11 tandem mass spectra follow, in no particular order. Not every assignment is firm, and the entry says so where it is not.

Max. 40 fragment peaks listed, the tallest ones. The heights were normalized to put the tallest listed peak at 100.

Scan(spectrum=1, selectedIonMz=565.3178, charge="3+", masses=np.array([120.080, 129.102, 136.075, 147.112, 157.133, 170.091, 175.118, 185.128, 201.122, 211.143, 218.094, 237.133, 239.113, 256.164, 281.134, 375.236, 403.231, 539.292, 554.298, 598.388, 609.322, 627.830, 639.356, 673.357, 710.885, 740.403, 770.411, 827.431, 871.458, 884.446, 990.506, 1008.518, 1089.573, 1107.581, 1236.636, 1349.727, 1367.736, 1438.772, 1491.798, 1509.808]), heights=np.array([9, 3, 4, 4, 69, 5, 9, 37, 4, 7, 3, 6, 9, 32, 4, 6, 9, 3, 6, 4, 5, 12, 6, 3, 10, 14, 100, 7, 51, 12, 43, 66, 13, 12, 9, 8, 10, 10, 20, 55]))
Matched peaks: 175.118 [y1] | 673.357 [y6] | 770.411 [y7] | 871.458 [y8] | 1008.518 [y9] | 1107.581 [y10] | 554.298 [y10^2+] | 627.830 [y11^2+] | 1367.736 [y12] | 1438.772 [y13] | 1509.808 [y14] | 185.128 [b2] | 256.164 [b3] | 990.506 [y9-H2O] | 1089.573 [y10-H2O] | 1236.636 [y11-H2O] | 1349.727 [y12-H2O] | 710.885 [y13-H2O^2+] | 1491.798 [y14-H2O] | 157.133 [a2] | 237.133 [internal-VH] | 239.113 [internal-HT] | 403.231 [internal-AALF] | 120.080 [immonium F]
Peptide call: ALAALFVHTPAGELQR
ID confidence: secure, 99%
Error: +0.3 ppm | Observed mass: 1692.932 Da | Stretches of unproven order: A1-L2, A11-Q15

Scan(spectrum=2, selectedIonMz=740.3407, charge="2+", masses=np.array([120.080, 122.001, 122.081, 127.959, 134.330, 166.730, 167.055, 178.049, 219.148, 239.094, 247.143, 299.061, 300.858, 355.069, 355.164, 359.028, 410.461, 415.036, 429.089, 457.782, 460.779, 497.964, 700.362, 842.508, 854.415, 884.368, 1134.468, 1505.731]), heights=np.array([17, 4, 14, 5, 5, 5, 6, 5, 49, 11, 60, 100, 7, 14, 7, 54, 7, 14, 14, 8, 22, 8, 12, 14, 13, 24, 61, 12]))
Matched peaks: 884.368 [y8] | 1134.468 [y10] | 247.143 [b2] | 219.148 [a2] | 120.080 [immonium F]
Peptide call: VFVSYSTGYDEGR
ID confidence: probable, 90%
Error: -0.6 ppm | Observed mass: 1478.667 Da | Stretches of unproven order: V1-F2, S4-Y5, S6-R13

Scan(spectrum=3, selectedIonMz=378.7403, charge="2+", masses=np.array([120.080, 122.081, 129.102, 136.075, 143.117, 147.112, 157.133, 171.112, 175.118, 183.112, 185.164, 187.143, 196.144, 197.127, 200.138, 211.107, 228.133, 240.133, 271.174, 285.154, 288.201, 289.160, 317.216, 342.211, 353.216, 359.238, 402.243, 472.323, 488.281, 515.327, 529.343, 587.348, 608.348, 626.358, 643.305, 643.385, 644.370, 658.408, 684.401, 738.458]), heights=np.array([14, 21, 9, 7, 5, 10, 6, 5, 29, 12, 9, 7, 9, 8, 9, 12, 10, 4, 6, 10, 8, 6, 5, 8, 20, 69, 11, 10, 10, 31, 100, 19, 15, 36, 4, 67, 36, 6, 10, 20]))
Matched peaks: 175.118 [y1] | 288.201 [y2] | 359.238 [y3] | 472.323 [y4] | 529.343 [y5] | 643.385 [y6] | 228.133 [b2] | 285.154 [b3] | 271.174 [y2-NH3] | 342.211 [y3-NH3] | 626.358 [y6-NH3] | 211.107 [b2-NH3] | 200.138 [a2] | 143.117 [internal-GI-CO] | 171.112 [internal-GI]
Peptide call: LNGIALR
ID confidence: secure, 99%
Error: +0.9 ppm | Observed mass: 755.466 Da | Stretches of unproven order: none

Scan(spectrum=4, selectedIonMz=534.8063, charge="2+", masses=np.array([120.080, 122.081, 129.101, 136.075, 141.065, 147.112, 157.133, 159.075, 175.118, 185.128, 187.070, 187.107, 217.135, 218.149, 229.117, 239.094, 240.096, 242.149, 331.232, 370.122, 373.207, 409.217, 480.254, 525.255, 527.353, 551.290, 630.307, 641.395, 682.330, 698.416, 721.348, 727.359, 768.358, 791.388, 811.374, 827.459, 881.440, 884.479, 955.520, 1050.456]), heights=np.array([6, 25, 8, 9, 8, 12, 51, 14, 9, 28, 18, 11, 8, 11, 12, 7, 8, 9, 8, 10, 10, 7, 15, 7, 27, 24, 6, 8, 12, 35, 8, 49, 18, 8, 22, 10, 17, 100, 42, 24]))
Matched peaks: 147.112 [y1] | 218.149 [y2] | 331.232 [y3] | 527.353 [y5] | 641.395 [y6] | 698.416 [y7] | 827.459 [y8] | 884.479 [y9] | 955.520 [y10] | 185.128 [b2] | 242.149 [b3] | 129.101 [y1-H2O] | 721.348 [b8-NH3] | 157.133 [a2] | 159.075 [internal-GE-CO] | 187.070 [internal-GE]
Peptide call: LAGEGNPVLAK
ID confidence: secure, 99%
Error: +0.5 ppm | Observed mass: 1067.598 Da | Stretches of unproven order: P7-V8

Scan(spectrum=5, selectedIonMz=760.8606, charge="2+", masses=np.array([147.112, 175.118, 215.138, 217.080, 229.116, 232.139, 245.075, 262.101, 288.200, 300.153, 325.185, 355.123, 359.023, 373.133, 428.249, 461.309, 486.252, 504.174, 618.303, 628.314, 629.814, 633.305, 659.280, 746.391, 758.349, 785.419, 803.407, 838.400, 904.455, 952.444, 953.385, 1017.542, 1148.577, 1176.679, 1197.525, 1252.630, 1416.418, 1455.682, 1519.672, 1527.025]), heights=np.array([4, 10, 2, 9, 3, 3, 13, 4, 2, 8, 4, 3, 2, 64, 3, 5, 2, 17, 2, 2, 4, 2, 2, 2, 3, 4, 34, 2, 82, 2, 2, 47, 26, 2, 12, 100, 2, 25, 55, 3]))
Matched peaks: 147.112 [y1] | 633.305 [y5] | 746.391 [y6] | 803.407 [y7] | 904.455 [y8] | 1017.542 [y9] | 1148.577 [y10] | 245.075 [b2] | 373.133 [b3] | 504.174 [b4] | 486.252 [y4-H2O] | 629.814 [y11-H2O^2+] | 355.123 [b3-H2O] | 217.080 [a2] | 215.138 [internal-IT] | 229.116 [internal-EV] | 300.153 [internal-GLE]
Peptide call: DEQMITGLEEEVK
ID confidence: secure, 99%
Error: -0.6 ppm | Observed mass: 1519.707 Da | Stretches of unproven order: D1-E2, E9-V12

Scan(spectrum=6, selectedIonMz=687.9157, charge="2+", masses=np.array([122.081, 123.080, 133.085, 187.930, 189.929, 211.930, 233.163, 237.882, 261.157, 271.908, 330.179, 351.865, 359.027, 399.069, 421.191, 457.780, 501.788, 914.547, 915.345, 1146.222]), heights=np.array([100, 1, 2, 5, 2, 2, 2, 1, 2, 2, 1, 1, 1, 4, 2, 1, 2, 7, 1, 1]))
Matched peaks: 914.547 [y8] | 457.780 [y8^2+] | 261.157 [b2] | 330.179 [b3-H2O] | 233.163 [a2]
Peptide call: IFSLPELTLITK
ID confidence: uncertain, 60%
Could also be: something unlisted [uncertain, 40%]
Observed mass: 1373.817 Da

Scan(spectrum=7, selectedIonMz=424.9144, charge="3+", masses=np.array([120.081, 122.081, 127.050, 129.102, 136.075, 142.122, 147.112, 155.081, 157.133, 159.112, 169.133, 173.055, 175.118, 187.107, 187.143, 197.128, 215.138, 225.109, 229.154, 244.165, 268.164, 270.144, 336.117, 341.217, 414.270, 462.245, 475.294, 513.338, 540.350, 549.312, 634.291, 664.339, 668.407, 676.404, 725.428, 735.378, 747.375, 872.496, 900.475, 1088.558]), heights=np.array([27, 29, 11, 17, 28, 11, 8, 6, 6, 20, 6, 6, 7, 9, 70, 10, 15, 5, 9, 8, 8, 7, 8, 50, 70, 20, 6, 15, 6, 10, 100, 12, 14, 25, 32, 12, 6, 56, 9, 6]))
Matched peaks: 147.112 [y1] | 244.165 [y2] | 341.217 [y3] | 540.350 [y5] | 668.407 [y7] | 725.428 [y8] | 872.496 [y9] | 215.138 [b2] | 129.102 [y1-H2O] | 197.128 [b2-H2O] | 187.143 [a2] | 120.081 [immonium F]
Peptide call: LTSVFGGAAKPPK
ID confidence: secure, 99%
Error: -1.9 ppm | Observed mass: 1271.721 Da | Stretches of unproven order: L1-T2, S3-V4, G7-A8, A9-K10

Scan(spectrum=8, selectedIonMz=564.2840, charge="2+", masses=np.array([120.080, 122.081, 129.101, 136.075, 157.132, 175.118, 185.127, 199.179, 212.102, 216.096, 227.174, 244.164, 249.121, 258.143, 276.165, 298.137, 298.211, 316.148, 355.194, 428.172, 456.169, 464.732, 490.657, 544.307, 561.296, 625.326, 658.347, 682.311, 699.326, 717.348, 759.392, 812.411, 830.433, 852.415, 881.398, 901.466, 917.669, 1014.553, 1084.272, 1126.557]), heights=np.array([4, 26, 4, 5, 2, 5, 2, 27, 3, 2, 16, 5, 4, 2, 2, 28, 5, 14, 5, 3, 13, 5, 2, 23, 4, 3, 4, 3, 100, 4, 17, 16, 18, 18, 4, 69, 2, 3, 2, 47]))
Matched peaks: 244.164 [y2] | 699.326 [y6] | 812.411 [y7] | 316.148 [b3] | 129.101 [y1-H2O] | 355.194 [y3-H2O] | 682.311 [y6-NH3] | 298.137 [b3-H2O] | 456.169 [internal-PNDE]
Peptide call: DSLLPNDEPK
ID confidence: probable, 90%
Error: +2.5 ppm | Observed mass: 1126.553 Da | Stretches of unproven order: D1-L3, P5-E8, P9-K10

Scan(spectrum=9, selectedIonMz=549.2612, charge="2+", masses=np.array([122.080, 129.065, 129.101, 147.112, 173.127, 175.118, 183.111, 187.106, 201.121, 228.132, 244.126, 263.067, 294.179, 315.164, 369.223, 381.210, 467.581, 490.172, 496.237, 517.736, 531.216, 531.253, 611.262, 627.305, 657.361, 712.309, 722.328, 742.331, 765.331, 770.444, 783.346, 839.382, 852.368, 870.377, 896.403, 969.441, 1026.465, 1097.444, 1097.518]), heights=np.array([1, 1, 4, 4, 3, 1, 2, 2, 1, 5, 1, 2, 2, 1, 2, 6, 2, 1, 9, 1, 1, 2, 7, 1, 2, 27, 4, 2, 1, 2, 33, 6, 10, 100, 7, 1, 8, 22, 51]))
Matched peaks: 147.112 [y1] | 294.179 [y2] | 381.210 [y3] | 496.237 [y4] | 611.262 [y5] | 712.309 [y6] | 783.346 [y7] | 870.377 [y8] | 969.441 [y9] | 1026.465 [y10] | 129.065 [b2] | 228.132 [b3] | 315.164 [b4] | 129.101 [y1-H2O] | 765.331 [y7-H2O] | 852.368 [y8-H2O] | 187.106 [internal-VS] | 244.126 [internal-GVS]
Peptide call: AGVSATDDSFK
ID confidence: secure, 99%
Error: +3.8 ppm | Observed mass: 1096.508 Da | Stretches of unproven order: none

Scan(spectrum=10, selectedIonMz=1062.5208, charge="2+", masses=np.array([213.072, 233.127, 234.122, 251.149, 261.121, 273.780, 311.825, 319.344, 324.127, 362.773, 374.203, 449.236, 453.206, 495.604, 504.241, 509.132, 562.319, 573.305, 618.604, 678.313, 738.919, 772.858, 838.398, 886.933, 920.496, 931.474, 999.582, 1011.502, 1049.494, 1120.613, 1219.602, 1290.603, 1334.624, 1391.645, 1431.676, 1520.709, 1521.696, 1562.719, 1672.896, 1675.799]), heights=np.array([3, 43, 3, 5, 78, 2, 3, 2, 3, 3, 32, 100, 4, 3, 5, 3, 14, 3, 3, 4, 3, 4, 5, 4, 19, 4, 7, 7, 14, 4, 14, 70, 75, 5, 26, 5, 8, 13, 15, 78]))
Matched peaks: 449.236 [y4] | 562.319 [y5] | 324.127 [b3] | 678.313 [b7] | 1049.494 [b12] | 1219.602 [b14] | 1334.624 [b15] | 1431.676 [b16] | 1562.719 [b17] | 1675.799 [b18] | 838.398 [b18^2+] | 886.933 [b19^2+] | 772.858 [b17-H2O^2+] | 233.127 [internal-PY-CO] | 261.121 [internal-PY] | 374.203 [internal-LPY]
Peptide call: HADPGSLGGSGLGLDPMLPYLG
ID confidence: probable, 90%
Error: -4.1 ppm | Observed mass: 2123.027 Da | Stretches of unproven order: H1-D3, P4-L7, G8-L12, G13-L14, Y20-G22

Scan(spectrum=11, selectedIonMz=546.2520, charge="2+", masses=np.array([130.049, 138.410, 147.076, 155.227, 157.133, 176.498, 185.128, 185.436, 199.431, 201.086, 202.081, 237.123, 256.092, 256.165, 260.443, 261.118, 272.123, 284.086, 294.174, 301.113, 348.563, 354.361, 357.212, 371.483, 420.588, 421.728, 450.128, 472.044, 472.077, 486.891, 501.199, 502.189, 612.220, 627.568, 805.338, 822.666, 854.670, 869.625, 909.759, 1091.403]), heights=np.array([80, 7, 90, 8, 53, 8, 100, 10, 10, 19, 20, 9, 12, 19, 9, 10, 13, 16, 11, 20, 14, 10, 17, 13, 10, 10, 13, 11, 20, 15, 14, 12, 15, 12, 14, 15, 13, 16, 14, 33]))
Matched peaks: 147.076 [y1] | 261.118 [y2] | 185.128 [b2] | 256.165 [b3] | 130.049 [y1-NH3] | 301.113 [y3-NH3] | 501.199 [y5-H2O] | 502.189 [y5-NH3] | 157.133 [a2] | 201.086 [internal-AE] | 202.081 [internal-SN] | 272.123 [internal-AAE]
Peptide call: LAAETSNSGNQ
ID confidence: probable, 90%
Error: +0.3 ppm | Observed mass: 1090.489 Da | Stretches of unproven order: L1-A2, E4-G9

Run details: The sample originates from Arabidopsis thaliana. Soluble leaf proteins immunoprecipitated with anti-YFP µMACS beads; TCA precipitation, microwave trypsin digestion, optional Phoenix cleanup; nanoAcquity C18 90-min gradient, Q Exactive DDA top12 HCD; MaxQuant. Peptides were produced with trypsin as the protease. Source instrument: Q Exactive. Peaks come from MaxQuant's processed lists, in which most multiply charged fragments are given as 1+.